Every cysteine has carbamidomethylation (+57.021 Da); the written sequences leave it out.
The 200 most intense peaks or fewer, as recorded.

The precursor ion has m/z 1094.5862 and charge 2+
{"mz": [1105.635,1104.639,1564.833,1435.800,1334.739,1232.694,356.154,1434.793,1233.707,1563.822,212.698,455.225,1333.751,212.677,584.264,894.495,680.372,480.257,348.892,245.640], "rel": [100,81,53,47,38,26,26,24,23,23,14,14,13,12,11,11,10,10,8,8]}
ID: VAPSGNVETTQPITLTVYAAR
How sure: good, 90%
Mods: none | Theoretical neutral mass: 2187.1535 Da | Bonds covered: 8 of 20 | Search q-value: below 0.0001 | Stretches of unproven order: V1-V7, P12-I13, T14-L15, T16-V17, Y18-R21
Labelled peaks:
- 480.257: y4
- 680.372: y6
- 894.495: y8
- 1104.639: y10
- 1232.694: y11
- 1333.751: y12
- 1434.793: y13
- 1563.822: y14
- 356.154: internal PSGN
- 455.225: internal PSGNV
- 584.264: internal PSGNVE
- 1105.635: y10 13C
- 1233.707: y11 13C

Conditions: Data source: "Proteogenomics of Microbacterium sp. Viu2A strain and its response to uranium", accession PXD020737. The sample is from Microbacterium sp. Shotgun proteomics of the bacterium Microbacterium sp. Viu2A exposed to 10 µM uranyl nitrate versus an unexposed control. Cells were sampled 30 min, 4 h and 24 h after exposure, and proteins were identified against a database derived from the strain's complete genome. Sample details: strain: Viu2A. Digested with trypsin. Spectrometer: Q Exactive HF.